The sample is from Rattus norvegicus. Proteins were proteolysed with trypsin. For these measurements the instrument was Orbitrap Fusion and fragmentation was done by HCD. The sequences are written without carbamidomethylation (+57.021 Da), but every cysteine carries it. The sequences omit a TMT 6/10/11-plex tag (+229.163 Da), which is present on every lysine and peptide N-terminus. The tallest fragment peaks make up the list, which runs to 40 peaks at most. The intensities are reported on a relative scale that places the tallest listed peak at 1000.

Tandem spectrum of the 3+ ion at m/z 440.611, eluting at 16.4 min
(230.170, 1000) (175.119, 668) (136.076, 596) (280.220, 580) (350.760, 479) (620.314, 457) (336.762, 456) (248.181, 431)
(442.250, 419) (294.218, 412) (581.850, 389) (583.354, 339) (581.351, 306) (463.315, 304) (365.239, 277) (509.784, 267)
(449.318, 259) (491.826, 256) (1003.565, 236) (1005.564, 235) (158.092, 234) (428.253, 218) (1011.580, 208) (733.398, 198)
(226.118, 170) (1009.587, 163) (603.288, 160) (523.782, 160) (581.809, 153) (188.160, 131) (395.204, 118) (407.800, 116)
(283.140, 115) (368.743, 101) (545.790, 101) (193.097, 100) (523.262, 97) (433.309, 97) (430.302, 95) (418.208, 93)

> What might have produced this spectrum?
KLPQGYR, confident

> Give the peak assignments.
136.08 imm Y; 158.09 y1-17; 175.12 y1; 230.17 whole tag; 283.14 internal PQG; 294.22 b1^2+; 350.76 b2^2+; 395.20 y3; 463.32 b4^2+; 491.83 b5^2+; 523.26 y4; 603.29 y5-17; 620.31 y5; 733.40 y6

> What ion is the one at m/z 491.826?
m/z 491.826 is b5^2+: the first 5 residues (KLPQG), charge 2+.

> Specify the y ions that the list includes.
y1, y3, y4, y5 and y6.

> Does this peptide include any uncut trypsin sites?
Missed sites: 1, after K1.